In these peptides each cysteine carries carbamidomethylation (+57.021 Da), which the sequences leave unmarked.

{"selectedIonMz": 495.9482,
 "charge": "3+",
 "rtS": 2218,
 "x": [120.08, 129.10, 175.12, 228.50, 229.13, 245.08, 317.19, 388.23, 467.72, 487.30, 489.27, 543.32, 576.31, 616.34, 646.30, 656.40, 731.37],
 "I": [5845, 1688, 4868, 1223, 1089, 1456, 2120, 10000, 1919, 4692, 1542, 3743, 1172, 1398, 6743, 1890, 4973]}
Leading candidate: KATELLVDEVAAAR
Probability correct: 0.99
PTMs: none
Molecular formula: C64H112N18O22
Calculated monoisotopic mass: 1484.8199 Da
Protein: Multifunctional fusion protein (ribA, A0A0H3C6U2)
Neutral mass: 1484.823 Da
Ions assigned:
175.12,y(1)
229.13,y(2)-NH3
245.08,DE internal
317.19,y(3)
388.23,y(4)
487.30,y(5)
543.32,b(5)
616.34,y(6)
656.40,b(6)
731.37,y(7)

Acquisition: In terms of species, the sample is from Caulobacter vibrioides. Digestion of the proteins employed trypsin. Fragmentation: HCD; instrument: Q Exactive Plus.